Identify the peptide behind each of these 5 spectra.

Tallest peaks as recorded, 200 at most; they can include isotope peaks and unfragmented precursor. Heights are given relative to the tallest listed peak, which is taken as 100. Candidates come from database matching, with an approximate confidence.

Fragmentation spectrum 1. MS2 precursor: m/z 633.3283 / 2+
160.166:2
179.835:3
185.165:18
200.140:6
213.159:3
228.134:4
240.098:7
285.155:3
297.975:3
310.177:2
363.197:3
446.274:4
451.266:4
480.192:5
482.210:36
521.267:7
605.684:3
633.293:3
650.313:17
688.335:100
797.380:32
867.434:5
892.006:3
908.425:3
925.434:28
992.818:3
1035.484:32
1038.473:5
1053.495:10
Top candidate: LVQQFESASTR
Certainty: near certain
Other candidates: -
Order not shown by the fragments: L1-V2, S7-A8, S9-R11
Peak labels: 363.197 = y3 | 521.267 = y5 | 650.313 = y6 | 797.380 = y7 | 925.434 = y8 | 1053.495 = y9 | 213.159 = b2 | 908.425 = y8-NH3 | 1035.484 = y9-H2O | 451.266 = b4-H2O | 185.165 = a2 | 200.140 = internal VQ-CO | 228.134 = internal VQ

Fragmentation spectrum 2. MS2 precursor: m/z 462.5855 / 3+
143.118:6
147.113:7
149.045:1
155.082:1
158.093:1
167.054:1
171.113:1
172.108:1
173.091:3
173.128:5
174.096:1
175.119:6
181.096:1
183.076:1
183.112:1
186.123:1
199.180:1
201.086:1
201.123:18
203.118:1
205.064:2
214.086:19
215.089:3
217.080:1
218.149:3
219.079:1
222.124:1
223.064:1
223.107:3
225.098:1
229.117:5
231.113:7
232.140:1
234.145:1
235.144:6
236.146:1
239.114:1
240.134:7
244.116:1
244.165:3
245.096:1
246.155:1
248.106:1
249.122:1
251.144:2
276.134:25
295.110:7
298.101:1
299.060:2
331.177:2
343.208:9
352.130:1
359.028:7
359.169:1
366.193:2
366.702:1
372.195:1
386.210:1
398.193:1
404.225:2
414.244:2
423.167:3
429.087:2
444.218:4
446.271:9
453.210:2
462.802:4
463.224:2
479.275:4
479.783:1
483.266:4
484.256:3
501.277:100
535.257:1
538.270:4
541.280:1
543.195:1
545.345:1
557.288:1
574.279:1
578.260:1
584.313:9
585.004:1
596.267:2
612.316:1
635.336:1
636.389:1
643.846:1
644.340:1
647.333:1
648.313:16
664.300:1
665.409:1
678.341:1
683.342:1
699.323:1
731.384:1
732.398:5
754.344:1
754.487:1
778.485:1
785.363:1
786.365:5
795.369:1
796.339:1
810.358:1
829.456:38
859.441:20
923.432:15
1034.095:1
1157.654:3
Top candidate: VEAEKPPQAFAAK
Certainty: near certain
Other candidates: -
Order not shown by the fragments: A3-E4, Q8-A11
Peak labels: 147.113 = y1 | 218.149 = y2 | 635.336 = y6 | 732.398 = y7 | 366.702 = y7++ | 829.456 = y8 | 479.275 = y9++ | 1157.654 = y11 | 643.846 = y12++ | 229.117 = b2 | 557.288 = b5 | 201.123 = a2 | 612.316 = internal PPQAFA

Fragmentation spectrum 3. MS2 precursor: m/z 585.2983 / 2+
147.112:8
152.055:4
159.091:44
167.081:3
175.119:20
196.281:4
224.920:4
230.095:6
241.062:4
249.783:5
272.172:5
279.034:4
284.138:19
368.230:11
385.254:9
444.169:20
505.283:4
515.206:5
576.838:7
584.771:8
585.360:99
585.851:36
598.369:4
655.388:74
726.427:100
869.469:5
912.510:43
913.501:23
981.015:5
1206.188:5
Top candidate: C[Carbamidomethyl]PWAGNVPIR
Certainty: near certain
Other candidates: -
Order not shown by the fragments: N6-V7, P8-I9
Peak labels: 175.119 = y1 | 385.254 = y3 | 598.369 = y5 | 655.388 = y6 | 726.427 = y7 | 912.510 = y8 | 505.283 = y9++ | 444.169 = b3 | 515.206 = b4 | 368.230 = y3-NH3 | 230.095 = a2 | 284.138 = internal PW | 159.091 = Imm-W

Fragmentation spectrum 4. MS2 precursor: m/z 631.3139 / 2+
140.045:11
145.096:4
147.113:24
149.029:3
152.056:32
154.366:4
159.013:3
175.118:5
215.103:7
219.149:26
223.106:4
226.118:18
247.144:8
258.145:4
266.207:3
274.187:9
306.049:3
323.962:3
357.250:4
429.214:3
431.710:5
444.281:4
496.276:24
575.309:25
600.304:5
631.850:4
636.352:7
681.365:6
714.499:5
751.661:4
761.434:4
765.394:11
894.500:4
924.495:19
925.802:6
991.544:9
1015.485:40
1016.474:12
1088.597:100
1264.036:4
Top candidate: VFSYEGQYLR
Certainty: very likely
Other candidates: -
Order not shown by the fragments: V1-F2, S3-Y4, G6-L9
Peak labels: 175.118 = y1 | 636.352 = y5 | 765.394 = y6 | 1015.485 = y8 | 247.144 = b2 | 219.149 = a2

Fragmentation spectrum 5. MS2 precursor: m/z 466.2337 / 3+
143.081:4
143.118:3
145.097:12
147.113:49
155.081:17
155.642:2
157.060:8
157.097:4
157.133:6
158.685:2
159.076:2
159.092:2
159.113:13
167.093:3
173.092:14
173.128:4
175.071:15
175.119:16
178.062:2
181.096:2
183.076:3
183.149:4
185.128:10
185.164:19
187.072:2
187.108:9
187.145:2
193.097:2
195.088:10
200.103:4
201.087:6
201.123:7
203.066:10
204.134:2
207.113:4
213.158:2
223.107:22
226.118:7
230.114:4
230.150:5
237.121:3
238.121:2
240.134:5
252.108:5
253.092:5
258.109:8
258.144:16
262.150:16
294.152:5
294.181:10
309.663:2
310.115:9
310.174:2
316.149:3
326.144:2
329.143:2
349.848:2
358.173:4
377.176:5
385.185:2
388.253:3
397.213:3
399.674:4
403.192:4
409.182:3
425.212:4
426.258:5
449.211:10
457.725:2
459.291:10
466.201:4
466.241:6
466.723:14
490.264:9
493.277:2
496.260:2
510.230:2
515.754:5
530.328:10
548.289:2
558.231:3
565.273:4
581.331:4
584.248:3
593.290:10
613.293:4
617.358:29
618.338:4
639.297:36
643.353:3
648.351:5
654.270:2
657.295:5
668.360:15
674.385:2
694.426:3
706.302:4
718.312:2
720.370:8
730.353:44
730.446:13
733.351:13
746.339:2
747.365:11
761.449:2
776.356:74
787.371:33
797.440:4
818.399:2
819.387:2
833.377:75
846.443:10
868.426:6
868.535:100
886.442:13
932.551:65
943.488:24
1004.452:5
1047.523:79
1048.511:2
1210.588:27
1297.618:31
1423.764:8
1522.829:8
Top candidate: VSYPGREDAQFK
Certainty: very likely
Other candidates: -
Order not shown by the fragments: P4-D8, A9-Q10
Peak labels: 147.113 = y1 | 294.181 = y2 | 493.277 = y4 | 1047.523 = y9 | 349.848 = y9+++ | 1210.588 = y10 | 1297.618 = y11 | 187.108 = b2 | 515.754 = y9-NH3++ | 159.113 = a2

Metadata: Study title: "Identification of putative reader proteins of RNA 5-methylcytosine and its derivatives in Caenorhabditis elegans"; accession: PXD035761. Organism of origin: Caenorhabditis elegans. Digestion enzyme: trypsin. Which instrument? Q Exactive. Fragment m/z values are singly charged equivalents where a charge could be assigned, and as recorded otherwise.